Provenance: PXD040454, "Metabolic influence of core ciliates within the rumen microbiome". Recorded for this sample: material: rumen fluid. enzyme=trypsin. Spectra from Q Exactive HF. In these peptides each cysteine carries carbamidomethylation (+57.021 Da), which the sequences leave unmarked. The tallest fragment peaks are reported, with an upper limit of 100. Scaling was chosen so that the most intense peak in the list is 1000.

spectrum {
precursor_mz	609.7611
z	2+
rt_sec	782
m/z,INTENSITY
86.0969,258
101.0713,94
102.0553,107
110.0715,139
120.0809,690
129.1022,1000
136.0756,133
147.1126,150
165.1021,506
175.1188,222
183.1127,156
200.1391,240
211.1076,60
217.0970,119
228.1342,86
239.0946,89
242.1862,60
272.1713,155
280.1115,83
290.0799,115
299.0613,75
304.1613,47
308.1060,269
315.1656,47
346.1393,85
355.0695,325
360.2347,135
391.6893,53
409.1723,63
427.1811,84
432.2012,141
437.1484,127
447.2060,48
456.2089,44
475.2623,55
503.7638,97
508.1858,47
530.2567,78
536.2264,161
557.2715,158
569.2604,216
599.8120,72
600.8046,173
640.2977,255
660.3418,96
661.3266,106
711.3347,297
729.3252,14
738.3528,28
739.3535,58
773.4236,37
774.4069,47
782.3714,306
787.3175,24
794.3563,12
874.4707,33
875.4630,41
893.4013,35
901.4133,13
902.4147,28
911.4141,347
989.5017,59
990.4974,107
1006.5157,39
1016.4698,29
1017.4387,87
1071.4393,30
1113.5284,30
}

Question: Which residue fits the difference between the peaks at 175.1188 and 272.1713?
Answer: The gap amounts to 97.0525; the matching residue is proline (P) at residue mass 97.0528.

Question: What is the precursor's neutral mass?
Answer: Mass (neutral) 1217.508 Da, computed as (m/z − 1.00728) × 2.

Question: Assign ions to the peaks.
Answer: 175.1188 y1 +R | 272.1713 y2 +P | 432.2012 y3 +C | 569.2604 y4 +H | 640.2977 y5 +A | 711.3347 y6 +A | 782.3714 y7 +A | 391.6893 y7++ | 911.4141 y8 +E | 456.2089 y8++ | 1071.4393 y9 +C | 536.2264 y9++ | 308.1060 b2 +FC | 437.1484 b3 +E | 508.1858 b4 +A | 787.3175 b7 +AAH | 893.4013 y8-H2O | 447.2060 y8-H2O++ | 280.1115 a2 | 290.0799 int CE | 102.0553 E immonium | 110.0715 H immonium | 120.0809 F immonium

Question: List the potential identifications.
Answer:
  FCEAAAHCPR | 0.99
Further peaks fit a co-eluting peptide: QVDTLANDKGR (2+, m/z 608.82): 228.1342 b2 | 360.2347 y3 | 475.2623 y4 | 660.3418 y6 | 773.4236 y7 | 874.4707 y8 | 989.5017 y9